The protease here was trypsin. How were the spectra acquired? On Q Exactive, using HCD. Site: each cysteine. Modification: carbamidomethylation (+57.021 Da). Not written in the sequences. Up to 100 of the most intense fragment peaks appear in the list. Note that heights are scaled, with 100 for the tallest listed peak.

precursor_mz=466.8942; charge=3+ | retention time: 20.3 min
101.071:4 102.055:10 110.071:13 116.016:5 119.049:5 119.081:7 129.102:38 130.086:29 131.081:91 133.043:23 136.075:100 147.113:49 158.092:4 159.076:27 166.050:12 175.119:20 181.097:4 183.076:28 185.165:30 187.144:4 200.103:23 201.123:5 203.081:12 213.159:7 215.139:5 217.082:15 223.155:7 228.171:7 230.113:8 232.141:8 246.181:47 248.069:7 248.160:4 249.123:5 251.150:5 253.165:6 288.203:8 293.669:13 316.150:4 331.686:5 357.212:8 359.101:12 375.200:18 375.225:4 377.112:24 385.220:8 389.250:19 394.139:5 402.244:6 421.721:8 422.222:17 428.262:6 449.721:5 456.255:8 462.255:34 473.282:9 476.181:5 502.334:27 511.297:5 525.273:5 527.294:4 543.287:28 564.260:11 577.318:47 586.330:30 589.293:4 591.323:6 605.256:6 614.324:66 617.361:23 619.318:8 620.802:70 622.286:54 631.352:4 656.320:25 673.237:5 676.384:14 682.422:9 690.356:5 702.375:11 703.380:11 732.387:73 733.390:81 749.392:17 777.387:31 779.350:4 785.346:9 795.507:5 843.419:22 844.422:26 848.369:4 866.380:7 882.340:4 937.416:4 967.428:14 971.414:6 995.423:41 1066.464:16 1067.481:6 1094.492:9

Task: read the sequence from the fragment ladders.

The neutral mass calculated from the precursor m/z 466.8942 and charge 3+ is 1397.661 Da.

y fragments, read from the C-terminus, starting with one water and one proton (19.018):
y1 147.113: +128.095 = K
y2 246.181: +99.068 = V
y3 375.225: +129.044 = E
y4 462.255: +87.030 = S
y5 622.286: +160.031 = C(+57.02)
y6 785.346: +163.060 = Y
y? 971.414: +186.068 = a gap consistent with W, or A + D, or E + G
Between the last y ion and the whole peptide (MH+): 427.25 = a gap that this step does not resolve

Here is the b series, read from the N-terminus and starting from a proton (1.007):
b2 159.076: +158.069 = a gap consistent with A + S, or G + T
b4 428.262: +269.186 = a gap consistent with L/I + R
b5 543.287: +115.025 = D
b6 614.324: +71.037 = A
b7 777.387: +163.063 = Y
b8 937.416: +160.029 = C(+57.02)

Combined: [gap 158.069][gap 269.186]DAYCSEVK. These steps give only the mass of each gap.

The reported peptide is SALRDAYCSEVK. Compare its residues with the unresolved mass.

The gap of 158.069 is SA, calculated 158.069.
The gap of 269.186 is LR, calculated 269.185.
Calculated mass 1397.661 Da; observed 1397.661 Da.

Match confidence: confident
Fragment ions:
| m/z | ion |
|---|---|
| 147.113 | y(1) +K |
| 246.181 | y(2) +V |
| 375.225 | y(3) +E |
| 462.255 | y(4) +S |
| 622.286 | y(5) +C |
| 785.346 | y(6) +Y |
| 971.414 | y(8) +DA |
| 564.260 | y(9) 2+ +R |
| 620.802 | y(10) 2+ +L |
| 656.320 | y(11) 2+ +A |
| 159.076 | b(2) +SA |
| 428.262 | b(4) +LR |
| 543.287 | b(5) +D |
| 614.324 | b(6) +A |
| 777.387 | b(7) +Y |
| 937.416 | b(8) +C |
| 129.102 | y(1)-H2O |
| 130.086 | y(1)-NH3 |
| 228.171 | y(2)-H2O |
| 357.212 | y(3)-H2O |
| 605.256 | y(5)-NH3 |
| 525.273 | b(5)-H2O |
| 131.081 | a(2) |
| 586.330 | a(6) |
| 749.392 | a(7) |
| 217.082 | internal SE |
| 248.069 | internal CS |
| 316.150 | internal SEV |
| 359.101 | internal CSE-H2O |
| 377.112 | internal CSE |
| 385.220 | internal LRD |
| 456.255 | internal ALRD |
| 476.181 | internal CSEV |
| 102.055 | Imm-E |
| 133.043 | Imm-C(cam) |
| 136.075 | Imm-Y |
Further peaks fit a co-eluting peptide: AQDDLTLR (2+), giving y(1) 175.119, b(2) 200.103, y(2) 288.203, y(3) 389.250, y(4) 502.334, y(5) 617.361, y(6) 732.387